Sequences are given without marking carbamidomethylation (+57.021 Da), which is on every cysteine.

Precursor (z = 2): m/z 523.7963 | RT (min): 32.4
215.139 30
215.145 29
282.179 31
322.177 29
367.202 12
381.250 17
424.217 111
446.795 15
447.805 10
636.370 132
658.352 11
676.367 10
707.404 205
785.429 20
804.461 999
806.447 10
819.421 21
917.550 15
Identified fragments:
y3	367.20
y4	424.22
y6	636.37
y7	707.40
y8	804.46
y9	917.55
b3-H2O	322.18
a2	215.14
int(LPA)	282.18
int(PALV)	381.25
Peptide call: ELPALVGGYK, probability 99%
Formula: C49H79N11O14
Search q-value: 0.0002
Protein match: TonB-dependent receptor (CCNA_00338, A0A0H3C5N1)
Residues: 264-273
Organism: Caulobacter vibrioides

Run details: The sample is from Caulobacter vibrioides NA1000. Sample conditions: strain: NA1000; medium: PYE. Protein digestion was performed with trypsin. MS instrument: timsTOF Pro.